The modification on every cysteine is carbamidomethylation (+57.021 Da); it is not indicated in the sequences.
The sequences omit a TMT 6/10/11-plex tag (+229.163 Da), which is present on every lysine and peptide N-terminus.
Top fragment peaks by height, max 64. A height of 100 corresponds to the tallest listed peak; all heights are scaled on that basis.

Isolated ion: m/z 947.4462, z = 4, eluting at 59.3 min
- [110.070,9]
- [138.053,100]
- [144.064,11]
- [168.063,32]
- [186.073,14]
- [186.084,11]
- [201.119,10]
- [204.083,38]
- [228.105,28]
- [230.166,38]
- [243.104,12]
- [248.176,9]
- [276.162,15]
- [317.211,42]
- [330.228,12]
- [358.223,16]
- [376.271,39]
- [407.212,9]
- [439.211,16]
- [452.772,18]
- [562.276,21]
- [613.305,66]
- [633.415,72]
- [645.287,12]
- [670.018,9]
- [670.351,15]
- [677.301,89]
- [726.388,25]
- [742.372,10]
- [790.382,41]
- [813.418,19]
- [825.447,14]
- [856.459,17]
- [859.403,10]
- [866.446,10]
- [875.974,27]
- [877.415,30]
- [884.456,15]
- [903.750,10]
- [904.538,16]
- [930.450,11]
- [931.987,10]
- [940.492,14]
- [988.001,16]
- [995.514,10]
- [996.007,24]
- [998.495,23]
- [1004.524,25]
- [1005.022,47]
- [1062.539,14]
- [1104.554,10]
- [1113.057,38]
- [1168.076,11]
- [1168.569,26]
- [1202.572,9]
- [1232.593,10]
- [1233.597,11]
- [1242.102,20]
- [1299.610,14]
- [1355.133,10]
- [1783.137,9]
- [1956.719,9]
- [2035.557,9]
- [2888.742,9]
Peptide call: QGM[Oxidation]DLSANQDEETDQETFQLEIDRDTRK - 90%
Elemental formula: C150[13C]8H254N42[15N]2O61S; Error: -13.2 ppm; Share of listed intensity explained: 63%; Bonds covered: 12 of 27; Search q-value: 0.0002; Neutral mass: 3785.756 Da; Order taken from the database: G2-M3, A7-D14, F18-D23, R24-D25, T26-R27
Annotation: 186.084 [int AN], 201.119 [int LS], 230.166 [whole tag], 243.104 [int NQ], 317.211 [y3^2], 330.228 [a1], 358.223 [b1], 376.271 [y1], 452.772 [y5^2], 562.276 [b3], 613.305 [b4-CH4SO], 633.415 [y3], 670.018 [y14^3], 670.351 [y14^3 13C], 677.301 [b4], 726.388 [b5-CH4SO], 790.382 [b5], 813.418 [b6-CH4SO], 825.447 [y11^2], 859.403 [b6-H2O], 875.974 [y12^2], 877.415 [b6], 884.456 [b7-CH4SO], 904.538 [y5], 930.450 [b7-H2O], 931.987 [y13-NH3^2], 940.492 [y13^2], 995.514 [y14-H2O^2], 996.007 [y14-NH3^2], 998.495 [b8-CH4SO], 1004.524 [y14^2], 1005.022 [y14^2 13C], 1168.076 [y17-H2O^2], 1168.569 [y17-NH3^2], 1232.593 [y18-H2O^2]

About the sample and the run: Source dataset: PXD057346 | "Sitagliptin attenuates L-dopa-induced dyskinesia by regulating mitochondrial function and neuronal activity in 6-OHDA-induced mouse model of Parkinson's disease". The sample was obtained from Mus musculus. The enzyme used for digestion was trypsin. MS2 spectra: HCD, acquired on Orbitrap Exploris 240.